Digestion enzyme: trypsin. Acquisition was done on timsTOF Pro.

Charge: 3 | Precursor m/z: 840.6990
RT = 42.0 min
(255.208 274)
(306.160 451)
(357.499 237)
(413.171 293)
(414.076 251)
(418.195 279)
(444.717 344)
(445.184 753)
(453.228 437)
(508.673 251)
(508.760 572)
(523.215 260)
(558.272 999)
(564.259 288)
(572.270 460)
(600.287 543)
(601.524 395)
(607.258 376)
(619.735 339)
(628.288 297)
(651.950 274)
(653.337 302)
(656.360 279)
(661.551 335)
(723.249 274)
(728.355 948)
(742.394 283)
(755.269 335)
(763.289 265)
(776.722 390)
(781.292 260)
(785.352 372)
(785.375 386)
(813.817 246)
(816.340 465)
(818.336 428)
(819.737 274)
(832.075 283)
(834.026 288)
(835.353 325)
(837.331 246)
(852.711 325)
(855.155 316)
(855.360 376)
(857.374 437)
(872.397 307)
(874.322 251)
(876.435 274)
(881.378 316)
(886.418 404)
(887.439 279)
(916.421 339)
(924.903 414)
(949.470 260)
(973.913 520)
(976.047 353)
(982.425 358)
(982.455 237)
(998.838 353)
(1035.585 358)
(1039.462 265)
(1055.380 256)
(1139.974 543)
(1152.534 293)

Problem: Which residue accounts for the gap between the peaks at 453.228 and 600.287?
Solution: The match is phenylalanine (F): gap 147.059, residue mass 147.068.

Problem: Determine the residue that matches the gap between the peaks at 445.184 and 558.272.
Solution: Gap 113.088: leucine or isoleucine (L/I), residue mass 113.084.

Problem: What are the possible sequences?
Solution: GC[+57.0215]NILDAQQFDDQETGQFFMR
Probability: 0.99
Close rivals: none

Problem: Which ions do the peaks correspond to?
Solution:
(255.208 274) ?
(306.160 451) y2
(357.499 237) ?
(413.171 293) ?
(414.076 251) ?
(418.195 279) ?
(444.717 344) ?
(445.184 753) b4
(453.228 437) y3
(508.673 251) ?
(508.760 572) ?
(523.215 260) ?
(558.272 999) b5
(564.259 288) ?
(572.270 460) y9²⁺
(600.287 543) y4
(601.524 395) ?
(607.258 376) ?
(619.735 339) ?
(628.288 297) ?
(651.950 274) ?
(653.337 302) ?
(656.360 279) ?
(661.551 335) ?
(723.249 274) ?
(728.355 948) y5
(742.394 283) ?
(755.269 335) ?
(763.289 265) ?
(776.722 390) ?
(781.292 260) ?
(785.352 372) ?
(785.375 386) y6
(813.817 246) ?
(816.340 465) y13-NH3²⁺
(818.336 428) ?
(819.737 274) ?
(832.075 283) ?
(834.026 288) ?
(835.353 325) ?
(837.331 246) ?
(852.711 325) ?
(855.155 316) ?
(855.360 376) b8-NH3
(857.374 437) ?
(872.397 307) b8
(874.322 251) ?
(876.435 274) ?
(881.378 316) ?
(886.418 404) y7
(887.439 279) ?
(916.421 339) ?
(924.903 414) ?
(949.470 260) ?
(973.913 520) ?
(976.047 353) ?
(982.425 358) ?
(982.455 237) b9-H2O
(998.838 353) ?
(1035.585 358) ?
(1039.462 265) ?
(1055.380 256) ?
(1139.974 543) ?
(1152.534 293) ?

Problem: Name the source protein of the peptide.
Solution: Formyltetrahydrofolate deformylase (purU, A0A0H3CE68), residues 25 to 45.

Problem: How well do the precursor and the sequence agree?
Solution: The mass error is -3.7 ppm, as the calculated m/z is 840.7021.

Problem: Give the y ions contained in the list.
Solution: y2, y3, y4, y5, y6, y7 and y9.

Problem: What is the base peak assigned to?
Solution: The peak at m/z 558.272 is b5: the first 5 residues (GCNIL), charge 1+.